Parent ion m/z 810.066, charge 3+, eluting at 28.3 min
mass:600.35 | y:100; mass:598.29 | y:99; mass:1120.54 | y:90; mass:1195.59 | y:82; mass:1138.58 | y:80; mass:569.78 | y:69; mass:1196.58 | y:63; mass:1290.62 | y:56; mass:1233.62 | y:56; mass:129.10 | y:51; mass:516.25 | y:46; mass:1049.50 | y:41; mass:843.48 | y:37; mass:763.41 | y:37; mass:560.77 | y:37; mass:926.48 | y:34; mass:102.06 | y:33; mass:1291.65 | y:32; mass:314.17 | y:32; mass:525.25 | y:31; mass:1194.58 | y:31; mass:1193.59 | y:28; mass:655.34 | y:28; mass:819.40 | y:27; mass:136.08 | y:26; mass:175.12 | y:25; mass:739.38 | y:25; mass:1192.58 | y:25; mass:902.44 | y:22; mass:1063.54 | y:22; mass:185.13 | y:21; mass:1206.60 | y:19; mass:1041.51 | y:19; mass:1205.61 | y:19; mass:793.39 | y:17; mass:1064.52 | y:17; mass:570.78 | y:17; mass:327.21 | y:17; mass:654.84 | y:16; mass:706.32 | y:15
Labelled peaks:
- 175.12: y1+ +R
- 600.35: y5+
- 763.41: y6+ +Y
- 926.48: y7+ +Y
- 1041.51: y8+ +D
- 1138.58: y9+ +P
- 569.78: y9++
- 1195.59: y10+ +G
- 598.29: y10++
- 654.84: y11++ +L
- 706.32: b6+
- 819.40: b7+ +I
- 1049.50: b9+ +TE
- 525.25: b9++
- 1120.54: b10+ +A
- 560.77: b10++
- 1233.62: b11+ +L
- 1291.65: y11-NH3+
- 902.44: b8-H2O+
- 516.25: b9-H2O++
- 185.13: internal AL
- 314.17: internal EAL
- 102.06: Imm-E
- 136.08: Imm-Y
Interpretation: DAAREYITEALGPDYYPEKAR, probability 0.99
Mods: none
Elemental formula: C108H162N28O36
Calculated mass: 2427.1707 Da
Bonds covered: 11 of 20
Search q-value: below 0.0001

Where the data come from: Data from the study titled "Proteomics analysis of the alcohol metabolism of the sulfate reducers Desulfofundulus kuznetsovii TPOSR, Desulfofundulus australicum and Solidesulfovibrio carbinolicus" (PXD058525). Sample details: material: cells; genotype: wild type; treatment: electron donor: ethanol; dose: 20 mM; medium: sulfate basal medium with cobalt and vitamin B12; time: mid-exponential phase. Digest: trypsin. Spectra were recorded on Orbitrap Exploris 480 using HCD fragmentation.